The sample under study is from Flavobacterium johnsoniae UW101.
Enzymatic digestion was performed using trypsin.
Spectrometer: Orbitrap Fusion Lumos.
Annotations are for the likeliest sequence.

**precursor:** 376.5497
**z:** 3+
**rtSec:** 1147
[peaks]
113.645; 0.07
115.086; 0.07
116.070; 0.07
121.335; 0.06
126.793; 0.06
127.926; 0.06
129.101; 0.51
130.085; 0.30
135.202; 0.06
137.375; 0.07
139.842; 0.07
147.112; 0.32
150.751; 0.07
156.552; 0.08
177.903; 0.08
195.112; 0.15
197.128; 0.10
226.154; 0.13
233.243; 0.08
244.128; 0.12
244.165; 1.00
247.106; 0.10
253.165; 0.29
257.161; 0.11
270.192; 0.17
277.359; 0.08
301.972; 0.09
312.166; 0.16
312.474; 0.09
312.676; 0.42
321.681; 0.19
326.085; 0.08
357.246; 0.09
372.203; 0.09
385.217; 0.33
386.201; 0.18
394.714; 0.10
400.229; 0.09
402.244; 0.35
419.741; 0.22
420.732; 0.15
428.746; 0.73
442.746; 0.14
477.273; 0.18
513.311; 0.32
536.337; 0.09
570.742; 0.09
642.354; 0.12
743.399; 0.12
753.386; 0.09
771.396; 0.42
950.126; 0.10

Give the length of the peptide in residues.
Residue count: 9.

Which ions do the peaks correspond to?
mz,ion
147.11,y1 +K
244.17,y2 +P
357.25,y3 +I
270.19,b2 +LR
385.22,b3 +D
513.31,b4 +K
257.16,b4 2+
642.35,b5 +E
321.68,b5 2+
771.40,b6 +E
386.20,b6 2+
442.75,b7 2+ +I
129.10,y1-H2O
130.09,y1-NH3
226.15,y2-H2O
253.17,b2-NH3
312.68,b5-H2O 2+
753.39,b6-H2O
743.40,a6
244.13,internal DK
400.23,internal RDK

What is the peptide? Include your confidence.
1. LRDKEEIPK, 99%

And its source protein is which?
Peptidase M42 family protein (Fjoh_2736, A5FGB4), residues 128 to 136.

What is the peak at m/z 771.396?
Identity of m/z 771.396: b6 - the first 6 residues (LRDKEE), charge 1+.

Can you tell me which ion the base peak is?
Peak m/z 244.165 -> y2: the last 2 residues (PK), charge 1+.

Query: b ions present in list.
b2, b3, b4, b5, b6 and b7.